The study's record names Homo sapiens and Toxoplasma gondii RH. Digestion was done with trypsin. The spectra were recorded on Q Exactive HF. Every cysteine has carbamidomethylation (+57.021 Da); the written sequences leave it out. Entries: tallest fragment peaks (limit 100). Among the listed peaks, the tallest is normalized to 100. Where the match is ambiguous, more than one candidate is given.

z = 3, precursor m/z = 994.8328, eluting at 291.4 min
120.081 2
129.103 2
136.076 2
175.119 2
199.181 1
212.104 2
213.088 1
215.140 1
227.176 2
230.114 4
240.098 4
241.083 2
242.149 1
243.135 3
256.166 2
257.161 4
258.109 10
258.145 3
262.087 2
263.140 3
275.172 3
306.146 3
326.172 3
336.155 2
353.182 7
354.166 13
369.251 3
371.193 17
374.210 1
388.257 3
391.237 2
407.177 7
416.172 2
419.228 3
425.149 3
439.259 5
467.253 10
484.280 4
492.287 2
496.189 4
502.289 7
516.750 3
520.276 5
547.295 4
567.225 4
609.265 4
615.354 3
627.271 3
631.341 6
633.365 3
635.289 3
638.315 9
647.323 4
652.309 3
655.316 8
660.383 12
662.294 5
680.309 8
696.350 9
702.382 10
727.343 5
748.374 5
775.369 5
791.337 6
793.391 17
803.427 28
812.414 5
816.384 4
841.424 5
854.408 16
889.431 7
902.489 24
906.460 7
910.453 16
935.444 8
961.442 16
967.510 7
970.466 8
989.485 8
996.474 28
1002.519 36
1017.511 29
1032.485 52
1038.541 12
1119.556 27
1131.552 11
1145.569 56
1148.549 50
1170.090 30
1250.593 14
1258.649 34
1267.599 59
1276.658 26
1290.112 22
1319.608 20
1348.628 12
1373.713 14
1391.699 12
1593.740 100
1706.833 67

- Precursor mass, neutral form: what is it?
  In daltons, 2981.477, from (m/z − 1.00728) × 3.

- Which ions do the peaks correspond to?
  275.17 -> y2 +QK | 388.26 -> y3 +I | 502.29 -> y4 +N | 631.34 -> y5 +E | 702.38 -> y6 +A | 803.43 -> y7 +T | 902.49 -> y8 +V | 1017.51 -> y9 +D | 1148.55 -> y10 +M | 1391.70 -> y12 +DK | 696.35 -> y12++ | 1593.74 -> y14 +SD | 910.45 -> y16++ +IL | 1002.52 -> y18++ +AL | 1119.56 -> y20++ +YA | 1170.09 -> y21++ +T | 258.11 -> b2 +QE | 371.19 -> b3 +L | 484.28 -> b4 +L | 1276.66 -> b11 | 1706.83 -> b15 | 129.10 -> y1-H2O | 257.16 -> y2-H2O | 258.15 -> y2-NH3 | 243.14 -> y4-NH3++ | 1131.55 -> y10-NH3 | 240.10 -> b2-H2O | 241.08 -> b2-NH3 | 353.18 -> b3-H2O | 354.17 -> b3-NH3 | 467.25 -> b4-NH3 | 627.27 -> b5-NH3 | 727.34 -> b6-H2O | 961.44 -> b8-H2O | 1032.49 -> b9-H2O | 1145.57 -> b10-H2O | 1258.65 -> b11-H2O | 230.11 -> a2 | 199.18 -> internal LL-CO | 227.18 -> internal LL | 242.15 -> internal IQ | 256.17 -> internal AAL | 262.09 -> internal CT | 306.15 -> internal YAA | 336.16 -> internal TYA | 369.25 -> internal AALI | 419.23 -> internal YAAL | 425.15 -> internal CTY | 496.19 -> internal CTYA | 136.08 -> imm(Y)

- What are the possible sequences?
  QELLCTYAALILSDDKMDVTAENIQK
Confidence: 99%

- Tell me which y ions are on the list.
  y2, y3, y4, y5, y6, y7, y8, y9, y10, y12, y14, y16, y18, y20 and y21.

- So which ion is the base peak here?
  The ion at m/z 1593.740 is y14, corresponding to the last 14 residues (SDDKMDVTAENIQK), charge 1+.